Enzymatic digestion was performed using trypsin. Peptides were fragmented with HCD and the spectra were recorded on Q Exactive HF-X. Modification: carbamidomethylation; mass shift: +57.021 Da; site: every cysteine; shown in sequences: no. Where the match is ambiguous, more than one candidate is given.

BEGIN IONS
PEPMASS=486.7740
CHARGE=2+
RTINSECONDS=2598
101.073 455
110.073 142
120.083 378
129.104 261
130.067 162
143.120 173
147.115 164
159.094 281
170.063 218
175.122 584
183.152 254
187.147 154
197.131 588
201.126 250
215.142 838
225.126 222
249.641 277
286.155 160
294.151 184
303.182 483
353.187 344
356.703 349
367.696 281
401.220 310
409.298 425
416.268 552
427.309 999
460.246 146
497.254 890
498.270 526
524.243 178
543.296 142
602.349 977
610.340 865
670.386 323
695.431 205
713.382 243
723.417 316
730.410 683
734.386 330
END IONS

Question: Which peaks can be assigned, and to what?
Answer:
  602.35 y4
  215.14 a2
  730.41 y5
  175.12 y1
  416.27 y3
  303.18 y2
  101.07 imm Q
  353.19 b3-H2O
  159.09 imm W
  713.38 y5-NH3
  225.13 b2-H2O
  286.16 y2-NH3

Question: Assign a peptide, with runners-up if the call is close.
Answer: EIQWIQR [high, 99%]

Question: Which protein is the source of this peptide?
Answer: Sensor histidine kinase (CNY62_01610, A0A1D2LZ96, Brochothrix thermosphacta), residues 102 to 108; the same sequence is also encoded elsewhere (other genes: 1).